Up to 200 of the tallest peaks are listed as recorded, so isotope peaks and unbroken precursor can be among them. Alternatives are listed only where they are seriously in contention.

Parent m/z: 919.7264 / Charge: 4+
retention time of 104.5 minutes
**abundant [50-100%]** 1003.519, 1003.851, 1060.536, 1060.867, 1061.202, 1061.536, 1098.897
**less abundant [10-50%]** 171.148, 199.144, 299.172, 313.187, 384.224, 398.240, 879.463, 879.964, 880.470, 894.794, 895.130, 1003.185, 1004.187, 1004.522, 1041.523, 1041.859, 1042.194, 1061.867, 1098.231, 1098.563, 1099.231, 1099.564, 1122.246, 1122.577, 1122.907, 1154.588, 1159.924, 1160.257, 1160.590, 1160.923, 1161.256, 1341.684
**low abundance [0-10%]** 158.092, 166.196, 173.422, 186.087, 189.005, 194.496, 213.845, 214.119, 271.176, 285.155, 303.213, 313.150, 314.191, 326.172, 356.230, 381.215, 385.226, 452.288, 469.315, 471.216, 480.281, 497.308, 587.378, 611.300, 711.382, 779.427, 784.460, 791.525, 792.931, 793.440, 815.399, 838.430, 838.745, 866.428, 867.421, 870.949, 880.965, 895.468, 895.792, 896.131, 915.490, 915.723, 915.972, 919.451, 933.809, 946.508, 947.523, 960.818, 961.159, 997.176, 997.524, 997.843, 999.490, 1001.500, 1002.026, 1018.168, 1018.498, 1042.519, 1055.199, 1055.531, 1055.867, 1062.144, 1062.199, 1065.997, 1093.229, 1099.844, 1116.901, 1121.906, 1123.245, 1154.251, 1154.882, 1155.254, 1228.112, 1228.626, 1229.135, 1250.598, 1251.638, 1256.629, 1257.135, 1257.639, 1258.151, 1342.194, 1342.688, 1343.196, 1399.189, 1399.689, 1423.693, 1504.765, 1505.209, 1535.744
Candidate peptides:
1. VVNALGDPIDGLGPVKEEDYRPVEEEAPGIVDRK (prob. 0.90)
PTMs: none | Calculated monoisotopic mass: 3674.8792 Da | Precursor error: -0.7 ppm | Backbone bonds with an ion: 16 of 33 | Precursor neutral mass: 3674.876 Da
Peak identities:
internal NA-CO 158.092
a2 171.148
internal NA 186.087
b2 199.144
internal VN 214.119
internal VNA 285.155
internal NAL 299.172
y2 303.213
b3 313.187
b3+i 314.191
internal DPI 326.172
a4 356.230
b4 384.224
b4+i 385.226
internal VNAL 398.240
a5 469.315
b5-NH3 480.281
b5 497.308
y7 784.460
y15-NH3^2 870.949
y15^2 879.463
y15^2+i 879.964
y15^2+2i 880.470
y15^2+3i 880.965
y24^3 894.794
y24^3+i 895.130
y24^3+2i 895.468
b28^3 997.176
y17^2 1001.500
y27^3 1003.185
y27^3+i 1003.519
y27^3+2i 1003.851
y27^3+3i 1004.187
b20^2 1041.523
y29^3 1060.536
y29^3+i 1060.867
y29^3+2i 1061.202
y29^3+3i 1061.536
y30^3 1098.231
y30^3+i 1098.563
y30^3+2i 1098.897
y30^3+3i 1099.231
y31^3 1121.906
y31^3+i 1122.246
y31^3+2i 1122.577
y31^3+3i 1122.907
y32^3 1159.924
y32^3+i 1160.257
y32^3+2i 1160.590
y32^3+3i 1160.923
y21^2 1228.112
y22^2 1256.629
y22^2+i 1257.135
y22^2+2i 1257.639
y22^2+3i 1258.151
y12 1341.684
y12+i 1342.688
y25^2 1399.189
y25^2+i 1399.689

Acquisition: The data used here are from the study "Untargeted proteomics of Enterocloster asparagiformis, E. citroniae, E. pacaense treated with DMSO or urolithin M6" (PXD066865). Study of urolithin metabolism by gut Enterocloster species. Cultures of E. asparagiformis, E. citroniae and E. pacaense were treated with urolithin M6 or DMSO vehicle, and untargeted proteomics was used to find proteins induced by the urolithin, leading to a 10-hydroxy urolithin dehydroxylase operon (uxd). Digest: trypsin. Spectra from Orbitrap Fusion.